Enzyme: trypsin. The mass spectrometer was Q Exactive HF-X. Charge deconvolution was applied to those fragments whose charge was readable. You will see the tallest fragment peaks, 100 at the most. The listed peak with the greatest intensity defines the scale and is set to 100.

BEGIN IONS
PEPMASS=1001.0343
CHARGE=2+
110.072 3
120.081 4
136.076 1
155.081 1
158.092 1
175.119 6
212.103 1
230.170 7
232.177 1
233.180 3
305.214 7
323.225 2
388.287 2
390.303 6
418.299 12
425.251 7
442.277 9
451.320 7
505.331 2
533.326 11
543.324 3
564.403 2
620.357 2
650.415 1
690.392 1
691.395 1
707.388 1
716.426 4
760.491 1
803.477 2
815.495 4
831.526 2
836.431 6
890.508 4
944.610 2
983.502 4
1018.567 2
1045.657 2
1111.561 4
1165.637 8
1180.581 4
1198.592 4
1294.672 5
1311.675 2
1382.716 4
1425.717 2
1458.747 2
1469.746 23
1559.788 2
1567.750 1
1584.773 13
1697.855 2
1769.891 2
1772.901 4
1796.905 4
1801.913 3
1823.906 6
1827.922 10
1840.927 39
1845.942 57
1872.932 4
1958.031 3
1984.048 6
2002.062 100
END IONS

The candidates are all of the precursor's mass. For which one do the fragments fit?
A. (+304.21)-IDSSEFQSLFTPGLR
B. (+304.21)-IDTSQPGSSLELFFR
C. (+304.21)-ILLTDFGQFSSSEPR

Choice A ((+304.21)-IDSSEFQSLFTPGLR). b and y ions that find a matching peak: 20 for A, 3 for B and 2 for C.

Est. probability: 99%
Interpreted peaks: 418.299 is b1, 533.326 is b2, 442.277 is y4, 1165.637 is y10, 305.214 is whole tag, 425.251 is y4-NH3, 390.303 is a1, 175.119 is y1, 836.431 is b5, 1294.672 is y11, 1198.592 is b8, 120.081 is immonium F, 1180.581 is b8-H2O, 1111.561 is b7, 983.502 is b6, 890.508 is y8, 543.324 is y5, 1018.567 is y9, 1458.747 is b10, 505.331 is a2, 620.357 is b3, 1311.675 is b9, 1559.788 is b11, 803.477 is y7, 707.388 is b4, 158.092 is y1-NH3, 690.392 is y6